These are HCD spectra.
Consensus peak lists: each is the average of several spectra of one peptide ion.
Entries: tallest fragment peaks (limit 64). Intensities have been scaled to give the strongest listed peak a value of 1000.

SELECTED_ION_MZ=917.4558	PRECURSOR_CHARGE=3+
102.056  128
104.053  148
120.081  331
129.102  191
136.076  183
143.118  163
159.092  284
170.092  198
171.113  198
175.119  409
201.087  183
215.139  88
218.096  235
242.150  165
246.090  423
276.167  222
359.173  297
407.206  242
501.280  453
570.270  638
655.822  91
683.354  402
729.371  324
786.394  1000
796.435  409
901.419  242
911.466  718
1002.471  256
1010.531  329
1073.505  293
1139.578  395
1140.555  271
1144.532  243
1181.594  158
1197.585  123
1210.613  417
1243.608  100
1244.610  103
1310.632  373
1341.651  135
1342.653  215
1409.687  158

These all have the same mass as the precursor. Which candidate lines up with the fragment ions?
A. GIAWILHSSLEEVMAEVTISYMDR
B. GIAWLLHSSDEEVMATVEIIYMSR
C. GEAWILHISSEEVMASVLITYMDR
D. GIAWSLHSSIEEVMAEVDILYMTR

Select D (GIAWSLHSSIEEVMAEVDILYMTR). Matched b and y ions by option: 3 for A, 5 for B, 3 for C and 16 for D.

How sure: 99%
Ions assigned:
ion	m/z
y7+	911.466
y4+	570.270
y10+	1210.613
y6+	796.435
y1+	175.119
y5+	683.354
y9+	1139.578
b12+	1310.632
y8+	1010.531
immonium W	159.092
y3+	407.206
y2+	276.167
y11+ iso1	1342.653
b2+	171.113
immonium Y	136.076
internal AE	201.087
b3+	242.150
a2+	143.118
b11+	1181.594
immonium M	104.053
y11+	1341.651
immonium E	102.056
b12++	655.822